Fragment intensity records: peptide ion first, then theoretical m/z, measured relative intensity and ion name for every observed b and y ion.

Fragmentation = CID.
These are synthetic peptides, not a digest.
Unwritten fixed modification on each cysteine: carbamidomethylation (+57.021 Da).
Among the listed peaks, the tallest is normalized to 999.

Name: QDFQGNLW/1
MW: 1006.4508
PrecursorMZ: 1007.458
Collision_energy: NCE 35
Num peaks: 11
318.181 13 y2
391.161 100 b3
432.224 18 y3
489.246 34 y4
519.220 149 b4
576.241 61 b5
617.304 193 y5
690.284 324 b6
764.373 256 y6
803.368 999 b7
879.400 9 y7

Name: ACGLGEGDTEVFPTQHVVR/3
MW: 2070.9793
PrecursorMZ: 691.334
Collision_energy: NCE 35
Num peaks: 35
232.075 62 b2
274.187 9 y2
289.096 100 b3
373.256 19 y3
402.181 80 b4
418.741 69 y7++
459.202 44 b5
492.275 63 y8++
510.315 32 y4
541.809 43 y9++
588.245 49 b6
606.330 19 y10++
638.373 30 y5
645.266 19 b7
656.854 31 y11++
714.367 35 y12++
739.421 16 y6
742.878 297 y13++
760.293 17 b8
807.400 150 y14++
835.910 999 y15++
836.474 999 y7
850.373 5 b16++
861.341 8 b9
899.907 22 b17++
920.963 890 y17++
949.441 10 b18++
983.542 59 y8
990.383 41 b10
1000.978 3 y18++
1082.611 25 y9
1089.452 40 b11
1211.653 1 y10
1236.520 22 b12
1312.701 1 y11

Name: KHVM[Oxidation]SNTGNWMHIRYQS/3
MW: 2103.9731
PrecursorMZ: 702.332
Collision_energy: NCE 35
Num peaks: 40
234.108 13 y2
266.161 103 b2
277.140 22 y4++
300.152 26 b5++
357.174 42 b6++
365.230 82 b3
397.172 61 y3
402.212 225 y6++
436.208 47 b8++
493.230 154 b9++
512.265 112 b4
553.273 586 y4
560.771 172 y8++
586.269 289 b10++
599.297 179 b5
646.304 275 y10++
666.357 758 y5
713.340 159 b6
720.319 294 b12++
753.849 209 y12++
776.861 348 b13++
797.365 224 y13++
803.416 930 y6
814.388 139 b7
854.912 176 b14++
870.883 603 y14++
920.417 999 y15++
934.456 375 y7
936.443 316 b15++
985.452 204 b9
988.946 542 y16++
1000.473 155 b16++
1120.536 63 y8
1171.531 129 b10
1234.579 19 y9
1291.600 40 y10
1302.572 97 b11
1392.648 8 y11
1506.691 6 y12
1593.723 3 y13

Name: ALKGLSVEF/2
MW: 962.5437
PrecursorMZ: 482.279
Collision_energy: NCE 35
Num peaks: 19
166.086 407 y1
185.128 97 b2
242.168 26 b5++
285.684 1 b6++
295.129 264 y2
313.223 44 b3
335.218 7 b7++
370.245 26 b4
394.197 47 y3
399.740 317 b8++
446.761 21 y8++
481.229 1 y4
570.361 79 b6
594.313 7 y5
651.335 143 y6
669.429 435 b7
779.430 392 y7
798.472 999 b8
892.514 6 y8

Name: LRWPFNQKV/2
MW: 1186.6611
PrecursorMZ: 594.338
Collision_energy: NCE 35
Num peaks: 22
246.181 130 y2
270.192 328 b2
277.166 13 b4++
318.179 14 y5++
366.706 5 y6++
374.240 36 y3
407.722 45 b6++
456.272 353 b3
459.745 15 y7++
471.751 141 b7++
488.283 93 y4
535.798 379 b8++
537.796 48 y8++
553.325 78 b4
635.351 39 y5
700.393 429 b5
732.404 203 y6
814.436 440 b6
918.483 204 y7
942.494 999 b7
1070.589 45 b8
1074.584 1 y8

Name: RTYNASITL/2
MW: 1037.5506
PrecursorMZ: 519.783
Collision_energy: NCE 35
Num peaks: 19
233.150 442 y2
258.156 4 b2
268.135 1 b4++
303.653 1 b5++
346.234 36 y3
347.169 11 b6++
403.711 54 b7++
421.219 9 b3
433.266 35 y4
454.235 999 b8++
504.303 17 y5
535.262 15 b4
606.299 58 b5
618.346 7 y6
693.331 74 b6
781.409 3 y7
806.416 849 b7
882.457 1 y8
907.463 118 b8